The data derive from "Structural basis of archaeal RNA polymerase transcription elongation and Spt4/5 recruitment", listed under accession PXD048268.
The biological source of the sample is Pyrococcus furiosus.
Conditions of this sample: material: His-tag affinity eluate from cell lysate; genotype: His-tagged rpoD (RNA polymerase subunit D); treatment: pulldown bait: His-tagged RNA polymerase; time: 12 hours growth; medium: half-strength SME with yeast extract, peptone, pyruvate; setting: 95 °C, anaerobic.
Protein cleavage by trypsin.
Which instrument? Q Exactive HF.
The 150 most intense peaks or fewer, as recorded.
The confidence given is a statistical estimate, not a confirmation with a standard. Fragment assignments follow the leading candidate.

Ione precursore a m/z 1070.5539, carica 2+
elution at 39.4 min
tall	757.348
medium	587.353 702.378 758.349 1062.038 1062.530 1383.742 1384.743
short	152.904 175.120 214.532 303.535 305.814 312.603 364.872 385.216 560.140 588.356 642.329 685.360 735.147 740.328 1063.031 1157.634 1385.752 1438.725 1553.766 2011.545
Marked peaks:
175.120: y1+
587.353: y5+
702.378: y6+
1157.634: y10+
1383.742: y12+
385.216: b3+
642.329: b6+
757.348: b7+
1438.725: b13+
1553.766: b14+
685.360: y6-NH3+
740.328: b7-NH3+
1062.038: p-NH3++
588.356: y5+ isotope
758.349: b7+ isotope
1384.743: y12+ isotope
1385.752: y12+ 2nd isotope
Hits:
- RVEAGEDPEKVLDDLGLER	strong, 90%
Modifications: none; Molecular formula: C90H150N26O34; Calculated mass: 2139.0808 Da; Precursor error: +5.8 ppm; Share of listed intensity explained: 82%; Backbone bonds with an ion: 7 of 18; From protein: DNA-directed RNA polymerase subunit Rpo10 (rpo10, P60292)